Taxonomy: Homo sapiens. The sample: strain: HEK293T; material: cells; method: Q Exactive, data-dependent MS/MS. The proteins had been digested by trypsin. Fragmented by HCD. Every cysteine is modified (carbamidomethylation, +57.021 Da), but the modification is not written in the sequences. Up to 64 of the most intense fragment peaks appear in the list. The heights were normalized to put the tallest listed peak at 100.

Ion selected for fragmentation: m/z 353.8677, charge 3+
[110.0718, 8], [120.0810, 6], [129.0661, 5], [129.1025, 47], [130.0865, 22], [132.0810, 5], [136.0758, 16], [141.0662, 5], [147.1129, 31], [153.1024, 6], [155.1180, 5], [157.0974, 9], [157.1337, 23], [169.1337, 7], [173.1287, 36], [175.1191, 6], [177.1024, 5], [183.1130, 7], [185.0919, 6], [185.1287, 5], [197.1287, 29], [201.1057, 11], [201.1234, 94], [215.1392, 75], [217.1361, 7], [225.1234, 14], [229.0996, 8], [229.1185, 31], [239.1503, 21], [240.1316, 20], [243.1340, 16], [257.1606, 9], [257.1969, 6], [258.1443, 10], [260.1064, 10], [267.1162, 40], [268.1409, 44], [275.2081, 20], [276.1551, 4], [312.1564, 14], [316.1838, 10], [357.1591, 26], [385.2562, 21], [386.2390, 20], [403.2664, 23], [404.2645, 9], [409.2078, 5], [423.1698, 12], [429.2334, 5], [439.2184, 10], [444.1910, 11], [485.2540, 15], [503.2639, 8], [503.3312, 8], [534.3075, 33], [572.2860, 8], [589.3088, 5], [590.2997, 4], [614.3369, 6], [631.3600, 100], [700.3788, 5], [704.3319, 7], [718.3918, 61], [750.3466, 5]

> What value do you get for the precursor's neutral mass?
Mass (neutral) 1058.581 Da, computed as (m/z − 1.00728) × 3.

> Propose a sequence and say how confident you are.
VELSPMQKK
Confidence: 0.99

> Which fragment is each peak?
147.11 [y1 +K], 275.21 [y2 +K], 403.27 [y3 +Q], 534.31 [y4 +M], 631.36 [y5 +P], 316.18 [y5²⁺], 718.39 [y6 +S], 229.12 [b2 +VE], 429.23 [b4 +LS], 129.10 [y1-H2O], 130.09 [y1-NH3], 257.20 [y2-H2O], 385.26 [y3-H2O], 386.24 [y3-NH3], 614.34 [y5-NH3], 700.38 [y6-H2O], 201.12 [a2], 357.16 [int PMQ], 444.19 [int SPMQ], 485.25 [int PMQK]

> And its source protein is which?
Chromodomain-helicase-DNA-binding protein 3 (CHD3, Q12873), residues 986 to 994; the same sequence is also encoded elsewhere (other genes: 1).